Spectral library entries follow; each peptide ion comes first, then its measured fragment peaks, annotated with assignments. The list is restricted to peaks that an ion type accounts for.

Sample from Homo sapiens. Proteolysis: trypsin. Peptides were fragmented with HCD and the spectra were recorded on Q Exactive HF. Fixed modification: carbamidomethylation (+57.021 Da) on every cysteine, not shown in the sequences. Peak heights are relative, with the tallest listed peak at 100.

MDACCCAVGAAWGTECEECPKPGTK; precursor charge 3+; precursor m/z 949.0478
- 129.103 (13) "y1-H2O"
- 133.044 (25) "immonium C(cam)"
- 159.092 (44) "immonium W"
- 204.081 (7) "int(AC-CO)"
- 219.080 (10) "a2"
- 226.156 (19) "int(PK)"
- 232.075 (15) "int(AC)"
- 247.075 (55) "b2"
- 318.113 (43) "b3"
- 321.069 (21) "int(CC)"
- 347.103 (9) "int(DAC)"
- 384.226 (8) "y4-H2O"
- 386.186 (13) "int(CPK)"
- 392.106 (31) "int(ACC)"
- 402.236 (100) "y4"
- 450.150 (8) "a4"
- 478.143 (17) "b4"
- 481.102 (8) "int(CCC)"
- 491.175 (12) "int(CCAV)"
- 552.134 (12) "int(ACCC)"
- 603.265 (8) "y10++"
- 627.383 (49) "y6"
- 638.177 (8) "b5"
- 746.827 (24) "y13++"
- 787.417 (24) "y7"
- 831.351 (10) "y14-NH3++"
- 839.867 (34) "y14++"
- 869.241 (9) "b7"
- 875.392 (22) "y15++"
- 910.915 (11) "y16++"
- 916.459 (18) "y8"
- 930.408 (9) "y17-H2O++"
- 939.413 (51) "y17++"
- 988.951 (23) "y18++"
- 1024.467 (17) "y19++"
- 1045.500 (14) "y9"
- 1104.486 (16) "y20++"
- 1167.401 (7) "b11"
- 1205.533 (34) "y10"
- 1334.570 (19) "y11"
- 1435.630 (17) "y12"
- 1474.621 (9) "y13-H2O"
- 1492.645 (63) "y13"
- 1678.721 (23) "y14"
- 1749.758 (12) "y15"
- 1877.803 (10) "y17"
Est. probability: 99%